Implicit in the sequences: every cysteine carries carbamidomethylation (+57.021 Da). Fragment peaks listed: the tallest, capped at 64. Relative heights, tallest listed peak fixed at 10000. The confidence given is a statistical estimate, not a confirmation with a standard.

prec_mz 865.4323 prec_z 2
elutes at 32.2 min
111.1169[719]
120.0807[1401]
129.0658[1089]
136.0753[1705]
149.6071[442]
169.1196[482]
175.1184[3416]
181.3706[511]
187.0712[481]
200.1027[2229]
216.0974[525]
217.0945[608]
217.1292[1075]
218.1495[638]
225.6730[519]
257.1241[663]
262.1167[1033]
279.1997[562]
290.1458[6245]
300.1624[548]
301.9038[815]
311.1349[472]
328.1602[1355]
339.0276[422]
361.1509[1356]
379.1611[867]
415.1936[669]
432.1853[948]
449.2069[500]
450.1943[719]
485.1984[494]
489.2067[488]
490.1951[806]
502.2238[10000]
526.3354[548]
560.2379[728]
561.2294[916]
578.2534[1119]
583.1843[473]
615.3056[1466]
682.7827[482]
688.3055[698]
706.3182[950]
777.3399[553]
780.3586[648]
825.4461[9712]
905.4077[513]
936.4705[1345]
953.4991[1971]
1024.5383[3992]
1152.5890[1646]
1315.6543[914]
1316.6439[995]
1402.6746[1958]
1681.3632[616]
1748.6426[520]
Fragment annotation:
* 129.0658 = b2
* 136.0753 = Imm-Y
* 175.1184 = y1
* 200.1027 = b3
* 216.0974 = internal-QS
* 257.1241 = internal-GAQ
* 290.1458 = y2
* 311.1349 = b4-NH3
* 328.1602 = b4
* 361.1509 = internal-QSY-H2O
* 379.1611 = internal-QSY
* 415.1936 = b5
* 450.1943 = internal-AQSY
* 485.1984 = y4-NH3
* 502.2238 = y4
* 560.2379 = b6-H2O
* 561.2294 = b6-NH3
* 578.2534 = b6
* 615.3056 = y5
* 688.3055 = b7-H2O
* 706.3182 = b7
* 777.3399 = b8
* 825.4461 = y7
* 905.4077 = b9
* 936.4705 = y8-NH3
* 953.4991 = y8
* 1024.5383 = y9
* 1152.5890 = y10
* 1315.6543 = y11
* 1402.6746 = y12
Top candidate: AGAQSYQAQPLLPDDR
Confidence: 99%
PTMs: none
Elemental formula: C74H116N22O26
Calculated mass: 1728.8431 Da
Precursor mass error: +4.0 ppm
Intensity explained: 78%
Neutral mass: 1728.850 Da

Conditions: Peptides were produced with trypsin as the protease. Instrument: Q Exactive; fragmentation: HCD.